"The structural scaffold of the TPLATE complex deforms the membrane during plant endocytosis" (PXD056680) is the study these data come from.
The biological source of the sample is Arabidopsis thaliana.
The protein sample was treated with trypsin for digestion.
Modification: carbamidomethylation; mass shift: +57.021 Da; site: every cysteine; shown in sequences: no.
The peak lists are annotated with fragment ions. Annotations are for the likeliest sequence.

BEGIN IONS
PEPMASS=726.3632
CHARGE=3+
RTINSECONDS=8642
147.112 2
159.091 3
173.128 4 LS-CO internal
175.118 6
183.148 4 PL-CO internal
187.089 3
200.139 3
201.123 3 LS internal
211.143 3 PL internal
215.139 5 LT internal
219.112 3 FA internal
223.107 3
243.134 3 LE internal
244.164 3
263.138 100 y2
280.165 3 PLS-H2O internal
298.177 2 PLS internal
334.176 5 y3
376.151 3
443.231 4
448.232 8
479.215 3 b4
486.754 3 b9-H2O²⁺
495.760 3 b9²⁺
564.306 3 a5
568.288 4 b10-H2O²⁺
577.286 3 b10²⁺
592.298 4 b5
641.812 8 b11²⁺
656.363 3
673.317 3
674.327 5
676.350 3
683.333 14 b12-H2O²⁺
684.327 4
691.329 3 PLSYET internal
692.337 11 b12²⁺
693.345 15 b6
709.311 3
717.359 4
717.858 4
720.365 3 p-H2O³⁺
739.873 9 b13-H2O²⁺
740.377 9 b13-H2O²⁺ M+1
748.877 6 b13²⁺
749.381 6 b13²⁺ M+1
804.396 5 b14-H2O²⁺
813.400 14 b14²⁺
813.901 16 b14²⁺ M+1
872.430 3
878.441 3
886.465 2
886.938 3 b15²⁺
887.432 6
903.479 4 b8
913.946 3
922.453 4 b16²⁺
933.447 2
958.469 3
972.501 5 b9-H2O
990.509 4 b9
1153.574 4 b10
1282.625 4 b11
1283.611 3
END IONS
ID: GHFHLTPLSYETLEFAAPF - 0.99
Modified residues: none
Molecular formula: C105H145N23O28
Calculated monoisotopic mass: 2176.0629 Da
Share of listed intensity explained: 77%
Backbone bonds with an ion: 13 of 18
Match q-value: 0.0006
Termini: one end was not made by the enzyme